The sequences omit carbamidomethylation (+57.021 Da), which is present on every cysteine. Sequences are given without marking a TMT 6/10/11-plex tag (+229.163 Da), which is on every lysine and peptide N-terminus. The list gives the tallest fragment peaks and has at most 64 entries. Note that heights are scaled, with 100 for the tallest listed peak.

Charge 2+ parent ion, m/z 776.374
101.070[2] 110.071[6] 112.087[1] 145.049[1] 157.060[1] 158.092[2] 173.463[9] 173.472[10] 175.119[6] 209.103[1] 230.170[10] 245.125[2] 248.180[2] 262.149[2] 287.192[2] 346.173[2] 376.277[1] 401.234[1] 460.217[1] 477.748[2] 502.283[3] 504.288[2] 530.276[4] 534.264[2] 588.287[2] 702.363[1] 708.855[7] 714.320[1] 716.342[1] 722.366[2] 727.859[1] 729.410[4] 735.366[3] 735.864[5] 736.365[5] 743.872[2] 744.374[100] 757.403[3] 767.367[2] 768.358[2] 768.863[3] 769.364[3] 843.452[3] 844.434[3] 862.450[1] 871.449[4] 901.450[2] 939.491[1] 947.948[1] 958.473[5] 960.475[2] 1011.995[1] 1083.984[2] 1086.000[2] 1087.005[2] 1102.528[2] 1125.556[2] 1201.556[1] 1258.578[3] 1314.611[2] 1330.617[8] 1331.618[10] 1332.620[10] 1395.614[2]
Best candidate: GNEGGINM[+15.9949]GNTSR - strong
Mods: oxidation on M8; Formula: C57[13C]4H103N20[15N]O24S; Monoisotopic mass: 1550.7310 Da; Intensity explained: 56%; Backbone bonds with an ion: 8 of 12; Protein match: JmjC domain-containing protein (CTHT_0030430, G0S3S2); Protein positions: 409-421; Organism: Chaetomium thermophilum; Observed mass: 1550.733 Da
Explained peaks:
101.070[2][?] 110.071[6][?] 112.087[1][imm(R-NH3)] 145.049[1][?] 157.060[1][?] 158.092[2][y1-NH3] 173.463[9][?] 173.472[10][?] 175.119[6][y1] 209.103[1][?] 230.170[10][tag ion] 245.125[2][y2-NH3] 248.180[2][?] 262.149[2][y2] 287.192[2][b1] 346.173[2][y3-NH3] 376.277[1][?] 401.234[1][b2] 460.217[1][y4-NH3] 477.748[2][?] 502.283[3][a3] 504.288[2][?] 530.276[4][b3] 534.264[2][y5] 588.287[2][?] 702.363[1][?] 708.855[7][?] 714.320[1][?] 716.342[1][?] 722.366[2][?] 727.859[1][?] 729.410[4][a6] 735.366[3][?] 735.864[5][?] 736.365[5][?] 743.872[2][?] 744.374[100][precursor-CH4SO(2+)] 757.403[3][b6] 767.367[2][precursor-H2O(2+)] 768.358[2][?] 768.863[3][?] 769.364[3][?] 843.452[3][a7] 844.434[3][?] 862.450[1][?] 871.449[4][b7] 901.450[2][y9-CH4SO] 939.491[1][?] 947.948[1][?] 958.473[5][y10-CH4SO] 960.475[2][?] 1011.995[1][?] 1083.984[2][?] 1086.000[2][?] 1087.005[2][?] 1102.528[2][?] 1125.556[2][b10-CH4SO] 1201.556[1][y12-CH4SO] 1258.578[3][?] 1314.611[2][?] 1330.617[8][?] 1331.618[10][?] 1332.620[10][?] 1395.614[2][?]

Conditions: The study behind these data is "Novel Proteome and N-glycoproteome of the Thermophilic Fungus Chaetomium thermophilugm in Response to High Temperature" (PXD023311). Species sampled: Thermochaetoides thermophila. The sample: strain: CGMCC 3.17990; material: mycelium; medium: CCM medium; time: 3 days growth; temperature: 30, 50 and 55 °C mixed in one TMT set; fraction: 1. The sample was digested using trypsin. The peptide ions were fragmented by HCD; the mass spectrometer was Q Exactive Plus.